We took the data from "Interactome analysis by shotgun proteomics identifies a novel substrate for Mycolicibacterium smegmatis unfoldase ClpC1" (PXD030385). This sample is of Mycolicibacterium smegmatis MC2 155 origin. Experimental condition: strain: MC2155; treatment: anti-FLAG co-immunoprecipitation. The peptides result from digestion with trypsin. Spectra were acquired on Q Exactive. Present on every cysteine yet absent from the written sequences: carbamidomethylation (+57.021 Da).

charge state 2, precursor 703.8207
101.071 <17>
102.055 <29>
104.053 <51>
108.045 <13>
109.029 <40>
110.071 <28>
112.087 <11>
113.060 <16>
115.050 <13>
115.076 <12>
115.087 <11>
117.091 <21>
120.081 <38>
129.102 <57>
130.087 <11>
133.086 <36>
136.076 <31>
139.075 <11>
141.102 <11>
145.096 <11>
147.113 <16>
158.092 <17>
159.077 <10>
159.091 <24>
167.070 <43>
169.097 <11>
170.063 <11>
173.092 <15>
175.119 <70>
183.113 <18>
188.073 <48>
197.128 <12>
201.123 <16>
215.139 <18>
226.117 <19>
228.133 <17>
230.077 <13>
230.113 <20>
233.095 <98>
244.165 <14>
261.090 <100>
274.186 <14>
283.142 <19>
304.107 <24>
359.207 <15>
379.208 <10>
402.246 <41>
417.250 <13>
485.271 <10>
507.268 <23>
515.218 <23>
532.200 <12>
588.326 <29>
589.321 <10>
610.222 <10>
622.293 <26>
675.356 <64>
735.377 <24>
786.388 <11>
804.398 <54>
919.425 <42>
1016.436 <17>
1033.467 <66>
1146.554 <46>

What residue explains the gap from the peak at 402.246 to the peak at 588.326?
Gap 186.080: tryptophan (W), residue mass 186.079.

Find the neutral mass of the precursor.
1405.627 Da = 2 × (m/z − 1.00728).

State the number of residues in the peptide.
12 residues long.

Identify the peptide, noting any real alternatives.
MELNDESWGAVR
Posterior probability: 99%
Also possible: none

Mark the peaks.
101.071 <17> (?)
102.055 <29> (immonium E)
104.053 <51> (immonium M)
108.045 <13> (?)
109.029 <40> (?)
110.071 <28> (?)
112.087 <11> (immonium R-NH3)
113.060 <16> (?)
115.050 <13> (?)
115.076 <12> (?)
115.087 <11> (?)
117.091 <21> (?)
120.081 <38> (?)
129.102 <57> (?)
130.087 <11> (?)
133.086 <36> (?)
136.076 <31> (?)
139.075 <11> (?)
141.102 <11> (?)
145.096 <11> (?)
147.113 <16> (?)
158.092 <17> (y1-NH3)
159.077 <10> (?)
159.091 <24> (immonium W)
167.070 <43> (?)
169.097 <11> (?)
170.063 <11> (?)
173.092 <15> (?)
175.119 <70> (y1)
183.113 <18> (?)
188.073 <48> (?)
197.128 <12> (?)
201.123 <16> (?)
215.139 <18> (?)
226.117 <19> (?)
228.133 <17> (LN internal)
230.077 <13> (ND internal)
230.113 <20> (?)
233.095 <98> (a2)
244.165 <14> (?)
261.090 <100> (b2)
274.186 <14> (y2)
283.142 <19> (?)
304.107 <24> (?)
359.207 <15> (?)
379.208 <10> (?)
402.246 <41> (y4)
417.250 <13> (?)
485.271 <10> (?)
507.268 <23> (?)
515.218 <23> (?)
532.200 <12> (?)
588.326 <29> (y5)
589.321 <10> (?)
610.222 <10> (?)
622.293 <26> (?)
675.356 <64> (y6)
735.377 <24> (?)
786.388 <11> (y7-H2O)
804.398 <54> (y7)
919.425 <42> (y8)
1016.436 <17> (y9-NH3)
1033.467 <66> (y9)
1146.554 <46> (y10)

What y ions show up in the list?
y1, y2, y4, y5, y6, y7, y8, y9 and y10.

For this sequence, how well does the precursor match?
The mass error is -2.0 ppm, as the calculated m/z is 703.8221.

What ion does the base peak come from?
Assignment for m/z 261.090: b2, i.e. the first 2 residues (ME), charge 1+.